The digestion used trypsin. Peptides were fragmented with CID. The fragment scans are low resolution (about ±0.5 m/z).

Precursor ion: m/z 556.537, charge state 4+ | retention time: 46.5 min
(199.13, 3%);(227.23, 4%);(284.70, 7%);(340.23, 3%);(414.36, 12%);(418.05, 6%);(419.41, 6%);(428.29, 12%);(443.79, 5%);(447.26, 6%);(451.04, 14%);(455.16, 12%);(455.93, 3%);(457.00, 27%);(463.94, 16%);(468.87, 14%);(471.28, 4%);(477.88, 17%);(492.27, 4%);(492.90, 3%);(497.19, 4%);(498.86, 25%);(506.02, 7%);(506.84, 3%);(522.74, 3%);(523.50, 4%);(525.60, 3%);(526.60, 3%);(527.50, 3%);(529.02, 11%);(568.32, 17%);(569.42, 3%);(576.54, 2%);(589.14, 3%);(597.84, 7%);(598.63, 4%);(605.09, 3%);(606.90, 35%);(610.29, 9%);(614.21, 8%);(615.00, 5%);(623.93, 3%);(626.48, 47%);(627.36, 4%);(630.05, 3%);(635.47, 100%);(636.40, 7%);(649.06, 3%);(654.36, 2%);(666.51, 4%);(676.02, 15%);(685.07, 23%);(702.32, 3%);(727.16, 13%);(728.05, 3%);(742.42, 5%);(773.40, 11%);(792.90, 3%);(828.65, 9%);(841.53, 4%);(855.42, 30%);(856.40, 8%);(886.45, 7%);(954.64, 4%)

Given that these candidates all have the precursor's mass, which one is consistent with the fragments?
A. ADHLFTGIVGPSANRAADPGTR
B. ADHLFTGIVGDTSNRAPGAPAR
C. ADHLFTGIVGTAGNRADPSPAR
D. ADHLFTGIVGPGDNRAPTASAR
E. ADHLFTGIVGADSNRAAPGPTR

The answer is ADHLFTGIVGDTSNRAPGAPAR, option B. Matched b and y ion counts: 11 for A, 21 for B, 14 for C, 10 for D and 12 for E.

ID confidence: 99%
Peaks accounted for: 414.36 -> y4, 471.28 -> y5, 568.32 -> y6, 455.16 -> y9++, 498.86 -> y10++, 606.90 -> y12++, 635.47 -> y13++, 685.07 -> y14++, 457.00 -> y14+++, 742.42 -> b7, 855.42 -> b8, 428.29 -> b8++, 954.64 -> b9, 477.88 -> b9++, 614.21 -> b12++, 792.90 -> b15++, 529.02 -> b15+++, 828.65 -> b16++, 626.48 -> y13-H2O++, 676.02 -> y14-H2O++, 569.42 -> y6 M+1, 856.40 -> b8 M+1